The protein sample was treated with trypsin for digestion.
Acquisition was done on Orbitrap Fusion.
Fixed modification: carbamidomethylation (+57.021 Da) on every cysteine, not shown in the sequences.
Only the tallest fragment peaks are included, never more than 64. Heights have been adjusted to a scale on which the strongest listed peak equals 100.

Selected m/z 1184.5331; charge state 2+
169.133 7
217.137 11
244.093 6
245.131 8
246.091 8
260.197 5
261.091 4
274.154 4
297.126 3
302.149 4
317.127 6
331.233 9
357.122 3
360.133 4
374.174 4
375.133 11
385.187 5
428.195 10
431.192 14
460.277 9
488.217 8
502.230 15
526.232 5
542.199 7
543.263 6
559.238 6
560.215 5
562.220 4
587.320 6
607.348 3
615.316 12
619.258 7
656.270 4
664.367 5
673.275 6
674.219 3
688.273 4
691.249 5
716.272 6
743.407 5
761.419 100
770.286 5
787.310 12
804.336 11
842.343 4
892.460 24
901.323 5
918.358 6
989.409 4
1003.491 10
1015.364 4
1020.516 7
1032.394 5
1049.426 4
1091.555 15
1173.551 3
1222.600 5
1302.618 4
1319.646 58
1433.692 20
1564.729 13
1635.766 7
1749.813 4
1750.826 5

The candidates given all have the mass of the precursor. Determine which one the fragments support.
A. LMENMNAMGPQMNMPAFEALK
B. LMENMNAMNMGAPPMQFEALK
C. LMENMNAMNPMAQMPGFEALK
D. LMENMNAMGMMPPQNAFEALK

Answer: C
Matches (b and y ions) = 14 for A, 15 for B, 21 for C and 13 for D.

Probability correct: 99%
Ions assigned:
217.137,a2
244.093,internal-EN
245.131,b2
246.091,internal-NM
260.197,y2
261.091,internal-ME
302.149,internal-PGF
317.127,internal-MNA
331.233,y3
357.122,internal-MEN-H2O
360.133,internal-NMN
374.174,b3
375.133,internal-MEN
428.195,internal-PMAQ
431.192,internal-PGFE
460.277,y4
488.217,b4
502.230,internal-PGFEA
559.238,internal-PMAQM
607.348,y5
615.316,internal-PGFEAL
619.258,b5
664.367,y6
716.272,b6-NH3
743.407,y7-H2O
761.419,y7
787.310,b7-NH3
804.336,b7
892.460,y8
918.358,b8-NH3
1003.491,y9-NH3
1020.516,y9
1032.394,b9-NH3
1049.426,b9
1091.555,y10
1222.600,y11
1302.618,y12-NH3
1319.646,y12
1433.692,y13
1564.729,y14
1635.766,y15
1749.813,y16
1750.826,y16 13C